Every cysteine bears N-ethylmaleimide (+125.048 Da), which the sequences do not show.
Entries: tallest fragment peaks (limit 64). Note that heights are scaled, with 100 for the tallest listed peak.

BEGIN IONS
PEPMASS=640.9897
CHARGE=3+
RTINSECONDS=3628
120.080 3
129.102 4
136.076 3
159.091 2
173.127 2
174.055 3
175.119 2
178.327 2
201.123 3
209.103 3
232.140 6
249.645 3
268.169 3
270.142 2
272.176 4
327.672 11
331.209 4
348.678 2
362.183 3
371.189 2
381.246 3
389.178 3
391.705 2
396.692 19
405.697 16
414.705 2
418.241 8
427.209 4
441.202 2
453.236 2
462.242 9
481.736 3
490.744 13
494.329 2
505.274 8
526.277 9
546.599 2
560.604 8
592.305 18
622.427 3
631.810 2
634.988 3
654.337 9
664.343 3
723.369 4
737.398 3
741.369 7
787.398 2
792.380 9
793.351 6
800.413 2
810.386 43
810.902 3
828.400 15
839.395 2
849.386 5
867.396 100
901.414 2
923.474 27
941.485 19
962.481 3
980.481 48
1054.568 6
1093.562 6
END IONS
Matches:
#1 AHAFVQSSIIGW(+31.99)SSSVGR [0.90]
Modified residues: dioxidation on W12
Chemical formula: C84H129N25O27
Calculated monoisotopic mass: 1919.9490 Da
Protein: mannose-1-phosphate guanylyltransferase (FGENESH: predicted gene_6.417, A0A061AYE4)
Stretches of unproven order: A1-H2, A3-F4, G11-W12
Peak annotations:
mz,ion
175.119,y1
232.140,y2
331.209,y3
418.241,y4
505.274,y5
592.305,y6
867.396,y8
980.481,y9
490.744,y9^2
1093.562,y10
209.103,b2
427.209,b4
526.277,b5
654.337,b6
327.672,b6^2
741.369,b7
371.189,b7^2
828.400,b8
414.705,b8^2
941.485,b9
1054.568,b10
793.351,y7-NH3
849.386,y8-H2O
481.736,y9-H2O^2
362.183,b7-H2O^2
923.474,b9-H2O
462.242,b9-H2O^2
634.988,precursor-H2O^3
173.127,internal SI-CO
201.123,internal SI
120.080,immonium F
159.091,immonium W

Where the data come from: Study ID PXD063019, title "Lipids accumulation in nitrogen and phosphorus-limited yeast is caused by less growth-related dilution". Species in the dataset: Yarrowia lipolytica and Rhodotorula toruloides. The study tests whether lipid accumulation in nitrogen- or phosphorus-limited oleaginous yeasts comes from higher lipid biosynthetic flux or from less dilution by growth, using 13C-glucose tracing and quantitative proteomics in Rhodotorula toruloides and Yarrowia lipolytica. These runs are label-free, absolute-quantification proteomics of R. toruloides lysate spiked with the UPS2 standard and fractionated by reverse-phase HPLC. Experimental condition: strain: IFO0880; material: cells; method: label-free data-dependent acquisition, Orbitrap Fusion Lumos. Digestion protease: trypsin. Fragmentation technique: HCD.